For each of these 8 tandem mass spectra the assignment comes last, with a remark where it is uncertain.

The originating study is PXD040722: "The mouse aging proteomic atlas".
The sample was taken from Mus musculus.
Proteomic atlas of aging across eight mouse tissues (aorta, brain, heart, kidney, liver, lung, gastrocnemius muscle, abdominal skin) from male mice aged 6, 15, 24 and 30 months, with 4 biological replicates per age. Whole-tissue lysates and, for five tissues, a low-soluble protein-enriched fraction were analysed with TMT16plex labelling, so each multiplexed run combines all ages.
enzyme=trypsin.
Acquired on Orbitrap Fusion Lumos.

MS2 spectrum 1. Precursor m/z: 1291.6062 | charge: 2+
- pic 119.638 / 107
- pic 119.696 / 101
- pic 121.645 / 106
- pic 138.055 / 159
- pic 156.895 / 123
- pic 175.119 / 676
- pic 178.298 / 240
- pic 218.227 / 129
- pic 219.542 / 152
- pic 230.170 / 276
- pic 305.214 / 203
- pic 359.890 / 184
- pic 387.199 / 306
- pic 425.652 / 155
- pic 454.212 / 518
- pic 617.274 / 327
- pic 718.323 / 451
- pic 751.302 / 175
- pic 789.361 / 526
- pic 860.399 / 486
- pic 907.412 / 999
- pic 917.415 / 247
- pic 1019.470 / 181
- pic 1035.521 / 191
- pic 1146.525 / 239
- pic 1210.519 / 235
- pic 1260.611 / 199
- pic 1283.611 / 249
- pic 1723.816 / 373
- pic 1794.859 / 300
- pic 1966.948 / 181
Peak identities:
m/z 175.119: y1+
m/z 387.199: y3+
m/z 907.412: y9+
m/z 1210.519: y12+
m/z 454.212: b1+
m/z 617.274: b2+
m/z 718.323: b3+
m/z 789.361: b4+
m/z 860.399: b5+
m/z 917.415: b6+
m/z 1146.525: b8+
m/z 305.214: tag ion
Candidates, best first:
1. [+304.2071]-C[+45.9877]YTAAGTQLLTSDSTSGSTPDR (0.90)

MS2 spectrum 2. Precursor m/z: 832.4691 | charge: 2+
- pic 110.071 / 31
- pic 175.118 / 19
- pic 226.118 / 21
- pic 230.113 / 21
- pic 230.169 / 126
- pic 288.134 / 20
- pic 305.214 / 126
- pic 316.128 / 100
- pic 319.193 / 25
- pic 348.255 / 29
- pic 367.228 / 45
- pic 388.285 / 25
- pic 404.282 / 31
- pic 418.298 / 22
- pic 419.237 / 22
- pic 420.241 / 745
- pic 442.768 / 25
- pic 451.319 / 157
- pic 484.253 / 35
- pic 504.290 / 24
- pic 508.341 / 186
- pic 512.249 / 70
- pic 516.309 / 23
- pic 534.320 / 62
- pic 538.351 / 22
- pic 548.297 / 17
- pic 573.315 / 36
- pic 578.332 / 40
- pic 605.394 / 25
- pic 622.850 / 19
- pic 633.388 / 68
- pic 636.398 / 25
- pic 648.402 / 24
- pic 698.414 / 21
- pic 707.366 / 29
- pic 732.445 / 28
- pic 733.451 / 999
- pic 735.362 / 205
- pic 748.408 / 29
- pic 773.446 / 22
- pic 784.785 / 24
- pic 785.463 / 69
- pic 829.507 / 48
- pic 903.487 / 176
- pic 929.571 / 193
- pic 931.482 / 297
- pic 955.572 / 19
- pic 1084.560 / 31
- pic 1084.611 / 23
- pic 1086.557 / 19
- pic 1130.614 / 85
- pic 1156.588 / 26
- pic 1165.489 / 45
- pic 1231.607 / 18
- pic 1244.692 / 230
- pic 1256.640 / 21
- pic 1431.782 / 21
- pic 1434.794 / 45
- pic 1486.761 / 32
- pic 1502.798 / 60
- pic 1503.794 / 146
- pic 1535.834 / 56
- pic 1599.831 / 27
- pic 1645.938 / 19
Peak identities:
m/z 451.319: y1+
m/z 508.341: y2+
m/z 636.398: y3+
m/z 733.451: y4+
m/z 367.228: y4++
m/z 929.571: y6+
m/z 1244.692: y8+
m/z 622.850: y8++
m/z 420.241: b1+
m/z 735.362: b3+
m/z 931.482: b5+
m/z 1156.588: b7+
m/z 1130.614: y7-NH3+
m/z 707.366: a3+
m/z 903.487: a5+
m/z 226.118: PQ internal
m/z 288.134: PW[Dioxidation]-CO internal
m/z 316.128: PW[Dioxidation] internal
m/z 512.249: PW[Dioxidation]PV internal
m/z 305.214: tag ion
Candidates, best first:
1. [TMTpro]-DPW[Dioxidation]PVPQGK[TMTpro] (0.90)
Chemical formula: C64[13C]14H120N14[15N]4O21 | Theoretical neutral mass: 1662.9227 Da | Explained intensity: 70%

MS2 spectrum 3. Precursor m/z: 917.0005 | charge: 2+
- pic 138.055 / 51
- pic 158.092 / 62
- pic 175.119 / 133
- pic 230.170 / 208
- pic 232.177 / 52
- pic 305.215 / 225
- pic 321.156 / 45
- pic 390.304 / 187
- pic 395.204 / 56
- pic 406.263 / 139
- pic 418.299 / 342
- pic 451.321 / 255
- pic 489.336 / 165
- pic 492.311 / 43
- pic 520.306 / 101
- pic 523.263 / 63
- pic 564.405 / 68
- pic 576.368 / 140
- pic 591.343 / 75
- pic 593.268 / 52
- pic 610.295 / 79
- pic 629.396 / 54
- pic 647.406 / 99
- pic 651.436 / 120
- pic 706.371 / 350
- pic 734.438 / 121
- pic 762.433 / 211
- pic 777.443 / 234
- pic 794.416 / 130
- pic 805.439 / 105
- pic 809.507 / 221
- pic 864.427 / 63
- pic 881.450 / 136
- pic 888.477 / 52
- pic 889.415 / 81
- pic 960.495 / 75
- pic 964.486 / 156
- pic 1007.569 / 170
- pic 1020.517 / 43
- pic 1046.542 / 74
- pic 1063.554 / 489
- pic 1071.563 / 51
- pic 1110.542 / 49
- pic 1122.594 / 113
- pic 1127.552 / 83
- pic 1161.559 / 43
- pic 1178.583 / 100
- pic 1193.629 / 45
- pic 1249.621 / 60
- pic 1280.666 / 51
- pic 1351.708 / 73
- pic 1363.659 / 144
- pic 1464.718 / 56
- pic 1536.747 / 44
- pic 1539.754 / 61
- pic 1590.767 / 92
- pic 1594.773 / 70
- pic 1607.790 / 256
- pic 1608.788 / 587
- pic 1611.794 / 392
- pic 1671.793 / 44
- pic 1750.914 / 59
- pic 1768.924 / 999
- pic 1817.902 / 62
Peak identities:
m/z 451.321: y1+
m/z 564.405: y2+
m/z 651.436: y3+
m/z 809.507: y5+
m/z 1071.563: y7+
m/z 418.299: b1+
m/z 489.336: b2+
m/z 576.368: b3+
m/z 647.406: b4+
m/z 762.433: b5+
m/z 1007.569: y7-CH4SO+
m/z 1122.594: y8-CH4SO+
m/z 1193.629: y9-CH4SO+
m/z 1280.666: y10-CH4SO+
m/z 1351.708: y11-CH4SO+
m/z 629.396: b4-H2O+
m/z 960.495: b7-CH4SO+
m/z 390.304: a1+
m/z 734.438: a5+
m/z 305.215: tag ion
Candidates, best first:
1. [TMTpro]-IASAN[Deamidated]M[Oxidation]DGTSLK[TMTpro] (0.99)
Chemical formula: C65[13C]14H135N15[15N]4O27S | Theoretical neutral mass: 1831.9847 Da | Explained intensity: 31%

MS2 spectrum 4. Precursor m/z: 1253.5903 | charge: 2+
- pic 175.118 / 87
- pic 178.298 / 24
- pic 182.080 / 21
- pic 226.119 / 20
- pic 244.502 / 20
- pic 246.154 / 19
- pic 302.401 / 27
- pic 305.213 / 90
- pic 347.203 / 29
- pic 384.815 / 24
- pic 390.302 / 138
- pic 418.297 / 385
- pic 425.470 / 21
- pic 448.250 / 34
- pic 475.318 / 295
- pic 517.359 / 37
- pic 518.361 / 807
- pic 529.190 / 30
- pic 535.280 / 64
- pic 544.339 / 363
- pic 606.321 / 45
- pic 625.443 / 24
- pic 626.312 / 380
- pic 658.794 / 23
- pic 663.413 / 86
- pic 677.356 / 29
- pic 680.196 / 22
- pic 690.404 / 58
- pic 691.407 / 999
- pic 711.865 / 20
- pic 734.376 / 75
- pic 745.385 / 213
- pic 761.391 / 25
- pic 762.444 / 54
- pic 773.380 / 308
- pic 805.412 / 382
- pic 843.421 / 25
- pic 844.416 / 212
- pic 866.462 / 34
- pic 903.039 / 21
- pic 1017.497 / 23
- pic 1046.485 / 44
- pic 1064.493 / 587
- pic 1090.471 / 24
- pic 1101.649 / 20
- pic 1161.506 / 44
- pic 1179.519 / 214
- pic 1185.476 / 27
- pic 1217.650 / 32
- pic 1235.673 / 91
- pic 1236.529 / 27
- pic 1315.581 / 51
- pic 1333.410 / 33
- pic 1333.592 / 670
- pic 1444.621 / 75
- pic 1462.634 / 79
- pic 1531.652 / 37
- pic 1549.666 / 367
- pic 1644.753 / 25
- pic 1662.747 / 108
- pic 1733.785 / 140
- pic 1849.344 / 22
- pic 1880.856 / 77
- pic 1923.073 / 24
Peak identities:
m/z 175.118: y1+
m/z 246.154: y2+
m/z 347.203: y3+
m/z 448.250: y4+
m/z 535.280: y5+
m/z 606.321: y6+
m/z 677.356: y7+
m/z 734.376: y8+
m/z 805.412: y9+
m/z 1064.493: y12+
m/z 1179.519: y13+
m/z 1236.529: y14+
m/z 1333.592: y15+
m/z 1462.634: y16+
m/z 1549.666: y17+
m/z 1662.747: y18+
m/z 1733.785: y19+
m/z 1880.856: y20+
m/z 418.297: b1+
m/z 475.318: b2+
m/z 1046.485: y12-H2O+
m/z 1161.506: y13-H2O+
m/z 1315.581: y15-H2O+
m/z 1444.621: y16-H2O+
m/z 1531.652: y17-H2O+
m/z 1644.753: y18-H2O+
m/z 390.302: a1+
m/z 529.190: PGN[+0.9840]GSD internal
m/z 305.213: tag ion
Candidates, best first:
1. [+304.2071]-IGC[+45.9877]FALSEPGN[+0.9840]GSDAGAASTTAR as its M+2 isotope (0.90)

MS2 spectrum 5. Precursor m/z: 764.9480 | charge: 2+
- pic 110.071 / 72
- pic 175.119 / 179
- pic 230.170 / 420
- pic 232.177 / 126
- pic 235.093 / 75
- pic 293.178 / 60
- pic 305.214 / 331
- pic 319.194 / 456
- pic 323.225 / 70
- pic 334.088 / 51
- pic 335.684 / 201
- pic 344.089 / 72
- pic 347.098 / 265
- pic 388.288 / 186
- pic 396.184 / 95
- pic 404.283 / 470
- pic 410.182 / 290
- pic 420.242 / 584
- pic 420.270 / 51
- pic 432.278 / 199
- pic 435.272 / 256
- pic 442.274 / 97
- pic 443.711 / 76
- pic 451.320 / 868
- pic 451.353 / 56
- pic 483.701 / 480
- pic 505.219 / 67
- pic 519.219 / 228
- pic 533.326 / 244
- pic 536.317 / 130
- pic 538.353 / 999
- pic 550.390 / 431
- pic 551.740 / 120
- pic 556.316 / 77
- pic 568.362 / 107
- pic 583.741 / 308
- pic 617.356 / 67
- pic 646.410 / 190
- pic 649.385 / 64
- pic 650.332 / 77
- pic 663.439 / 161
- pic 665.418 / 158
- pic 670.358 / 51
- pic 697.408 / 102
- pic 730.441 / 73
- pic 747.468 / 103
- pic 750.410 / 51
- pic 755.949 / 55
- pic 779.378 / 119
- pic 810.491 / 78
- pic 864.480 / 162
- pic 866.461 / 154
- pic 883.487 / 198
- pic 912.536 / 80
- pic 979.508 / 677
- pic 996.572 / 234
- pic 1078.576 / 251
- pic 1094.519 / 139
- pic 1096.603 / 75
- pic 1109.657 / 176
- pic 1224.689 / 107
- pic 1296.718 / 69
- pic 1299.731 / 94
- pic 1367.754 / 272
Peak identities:
m/z 451.320: y1+
m/z 550.390: y2+
m/z 665.418: y3+
m/z 883.487: y4+
m/z 996.572: y5+
m/z 1109.657: y6+
m/z 420.242: b1+
m/z 533.326: b2+
m/z 646.410: b3+
m/z 864.480: b4+
m/z 979.508: b5+
m/z 1078.576: b6+
m/z 866.461: y4-NH3+
m/z 755.949: prec-H2O++
m/z 305.214: tag ion
Candidates, best first:
1. [TMTpro]-DILW[Dioxidation]DVK[TMTpro] (0.90)
Chemical formula: C58[13C]14H115N11[15N]4O20 | Theoretical neutral mass: 1527.8794 Da | Explained intensity: 37%

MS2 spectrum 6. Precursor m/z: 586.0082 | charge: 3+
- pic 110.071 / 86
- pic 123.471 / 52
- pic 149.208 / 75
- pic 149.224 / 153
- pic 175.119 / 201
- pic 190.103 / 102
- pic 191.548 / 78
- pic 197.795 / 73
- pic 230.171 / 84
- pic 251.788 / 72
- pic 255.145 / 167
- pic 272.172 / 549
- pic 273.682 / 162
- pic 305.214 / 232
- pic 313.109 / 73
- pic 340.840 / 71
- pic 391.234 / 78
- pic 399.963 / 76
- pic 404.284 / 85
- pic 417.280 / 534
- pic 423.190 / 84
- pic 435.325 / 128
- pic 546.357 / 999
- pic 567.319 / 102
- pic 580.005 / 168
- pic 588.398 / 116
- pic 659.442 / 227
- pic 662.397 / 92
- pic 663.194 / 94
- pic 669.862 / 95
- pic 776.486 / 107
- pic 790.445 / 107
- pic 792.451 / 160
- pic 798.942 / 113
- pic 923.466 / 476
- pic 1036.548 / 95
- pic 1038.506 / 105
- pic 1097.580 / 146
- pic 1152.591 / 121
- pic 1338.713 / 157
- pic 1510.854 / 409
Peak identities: none made
Candidates, best first: no confident match

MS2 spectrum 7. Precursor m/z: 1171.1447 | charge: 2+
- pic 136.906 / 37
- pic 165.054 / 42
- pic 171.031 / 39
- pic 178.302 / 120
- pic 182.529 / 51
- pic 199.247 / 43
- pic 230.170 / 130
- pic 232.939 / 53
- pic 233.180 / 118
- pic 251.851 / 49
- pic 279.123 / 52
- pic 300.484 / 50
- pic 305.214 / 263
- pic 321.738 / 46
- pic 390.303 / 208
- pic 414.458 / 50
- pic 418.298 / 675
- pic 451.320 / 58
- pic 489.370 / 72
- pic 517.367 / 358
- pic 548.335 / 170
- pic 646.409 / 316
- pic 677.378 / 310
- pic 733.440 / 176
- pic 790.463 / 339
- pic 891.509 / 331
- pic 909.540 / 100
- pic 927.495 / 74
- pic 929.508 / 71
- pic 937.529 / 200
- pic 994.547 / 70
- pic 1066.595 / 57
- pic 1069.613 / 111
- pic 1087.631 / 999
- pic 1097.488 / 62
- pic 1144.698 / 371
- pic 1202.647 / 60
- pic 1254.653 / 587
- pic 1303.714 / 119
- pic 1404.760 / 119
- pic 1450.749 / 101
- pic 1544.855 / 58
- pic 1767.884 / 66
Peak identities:
m/z 451.320: y1+
m/z 548.335: y2+
m/z 677.378: y3+
m/z 891.509: y5+
m/z 1087.631: y7+
m/z 1202.647: y8+
m/z 1303.714: y9+
m/z 1404.760: y10+
m/z 418.298: b1+
m/z 517.367: b2+
m/z 646.409: b3+
m/z 733.440: b4+
m/z 790.463: b5+
m/z 937.529: b6+
m/z 1254.653: b9+
m/z 1069.613: y7-H2O+
m/z 390.303: a1+
m/z 489.370: a2+
m/z 909.540: a6+
m/z 305.214: tag ion
Candidates, best first:
1. [TMTpro]-LVESGFTTDPVTIEN[Ammonia-loss]K[TMTpro] (0.75)

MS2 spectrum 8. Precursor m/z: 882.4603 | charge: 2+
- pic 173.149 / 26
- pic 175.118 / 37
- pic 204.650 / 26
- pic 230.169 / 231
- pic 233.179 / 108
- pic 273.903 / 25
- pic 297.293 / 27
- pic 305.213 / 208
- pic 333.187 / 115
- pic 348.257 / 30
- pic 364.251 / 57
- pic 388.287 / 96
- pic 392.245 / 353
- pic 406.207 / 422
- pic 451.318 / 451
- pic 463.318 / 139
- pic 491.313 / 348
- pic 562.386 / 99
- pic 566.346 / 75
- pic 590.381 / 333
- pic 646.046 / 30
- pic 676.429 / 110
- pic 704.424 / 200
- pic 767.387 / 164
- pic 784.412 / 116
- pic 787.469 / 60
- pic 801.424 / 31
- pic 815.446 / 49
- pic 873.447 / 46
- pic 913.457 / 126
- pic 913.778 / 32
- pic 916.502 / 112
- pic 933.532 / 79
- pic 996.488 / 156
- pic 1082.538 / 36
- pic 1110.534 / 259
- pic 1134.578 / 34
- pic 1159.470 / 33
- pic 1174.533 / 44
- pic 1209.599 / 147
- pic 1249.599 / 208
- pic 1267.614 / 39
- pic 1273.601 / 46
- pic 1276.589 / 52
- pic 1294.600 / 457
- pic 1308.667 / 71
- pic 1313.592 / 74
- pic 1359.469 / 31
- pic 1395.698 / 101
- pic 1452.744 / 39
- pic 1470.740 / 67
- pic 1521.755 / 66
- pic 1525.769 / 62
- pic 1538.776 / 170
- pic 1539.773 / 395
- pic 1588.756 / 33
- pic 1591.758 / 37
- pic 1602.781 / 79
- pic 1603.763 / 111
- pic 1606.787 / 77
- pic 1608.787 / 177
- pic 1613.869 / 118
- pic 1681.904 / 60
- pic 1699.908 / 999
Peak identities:
m/z 451.318: y1+
m/z 566.346: y2+
m/z 784.412: y3+
m/z 913.457: y4+
m/z 1174.533: y6+
m/z 1273.601: y7+
m/z 392.245: b1+
m/z 491.313: b2+
m/z 590.381: b3+
m/z 704.424: b4+
m/z 1313.592: b8+
m/z 767.387: y3-NH3+
m/z 996.488: y5-CH4SO+
m/z 1110.534: y6-CH4SO+
m/z 1209.599: y7-CH4SO+
m/z 1308.667: y8-CH4SO+
m/z 916.502: b6-CH4SO+
m/z 1134.578: b7-CH4SO+
m/z 1249.599: b8-CH4SO+
m/z 364.251: a1+
m/z 463.318: a2+
m/z 562.386: a3+
m/z 676.429: a4+
m/z 873.447: prec-H2O++
m/z 305.213: tag ion
Candidates, best first:
1. [TMTpro]-SVVNM[Oxidation]EW[Dioxidation]DK[TMTpro] (0.90)
Chemical formula: C64[13C]14H124N14[15N]4O25S | Theoretical neutral mass: 1762.9057 Da | Explained intensity: 46%